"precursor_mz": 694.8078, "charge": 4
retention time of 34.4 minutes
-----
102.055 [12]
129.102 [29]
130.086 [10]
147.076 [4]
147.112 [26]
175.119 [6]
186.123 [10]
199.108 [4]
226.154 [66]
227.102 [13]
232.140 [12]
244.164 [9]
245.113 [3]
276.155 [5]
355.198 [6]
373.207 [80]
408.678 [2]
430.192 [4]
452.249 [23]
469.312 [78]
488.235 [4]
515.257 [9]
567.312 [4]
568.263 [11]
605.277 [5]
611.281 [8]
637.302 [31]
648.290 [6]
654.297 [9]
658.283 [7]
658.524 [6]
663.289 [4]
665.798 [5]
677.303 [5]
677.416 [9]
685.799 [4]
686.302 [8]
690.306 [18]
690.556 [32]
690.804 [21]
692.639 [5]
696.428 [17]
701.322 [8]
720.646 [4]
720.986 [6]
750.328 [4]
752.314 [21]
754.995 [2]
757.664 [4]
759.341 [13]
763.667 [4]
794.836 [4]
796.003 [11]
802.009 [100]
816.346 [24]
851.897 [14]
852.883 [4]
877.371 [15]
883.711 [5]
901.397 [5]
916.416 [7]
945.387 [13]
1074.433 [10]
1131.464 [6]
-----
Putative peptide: GSRVDGEDEEGKEDGREEGKEDPEK
P(correct): 0.99
Chemical formula: C109H174N34O51
Precursor error: -1.7 ppm
Share of listed intensity explained: 67%
Cleavages seen: 13 of 24
Protein: A-kinase anchor protein 8-like (AKAP8L, Q9ULX6)
Residues: 325-349
Taxon: Homo sapiens
Measured neutral mass: 2775.202 Da
Interpreted peaks:
m/z 102.055: imm E
m/z 129.102: y1-H2O
m/z 130.086: y1-NH3
m/z 147.112: y1
m/z 186.123: int GK
m/z 199.108: int PE-CO
m/z 227.102: int PE
m/z 276.155: y2
m/z 355.198: y3-H2O
m/z 373.207: y3
m/z 408.678: b8++
m/z 430.192: int GKED
m/z 488.235: y4
m/z 515.257: b5
m/z 568.263: y15+++
m/z 611.281: y16+++
m/z 637.302: y11++
m/z 654.297: y17+++
m/z 685.799: b13-H2O++
m/z 686.302: y12-NH3++
m/z 690.306: parent-H2O++++
m/z 690.556: parent-NH3++++
m/z 690.804: parent-NH3++++ isotope
m/z 692.639: y18+++
m/z 701.322: b7
m/z 720.646: b20+++
m/z 720.986: b20+++ isotope
m/z 750.328: y13-H2O++
m/z 752.314: b14++
m/z 759.341: y13++
m/z 763.667: b21+++
m/z 802.009: b22+++
m/z 816.346: b8
m/z 851.897: y15++
m/z 877.371: b24+++
m/z 916.416: y16++
m/z 945.387: b9
m/z 1074.433: b10
m/z 1131.464: b11

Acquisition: The sample was obtained from Homo sapiens. Recorded for this sample: material: cell line; strain: TYKNUCP. Protein digestion was performed with trypsin. Tandem mass spectra were obtained by HCD.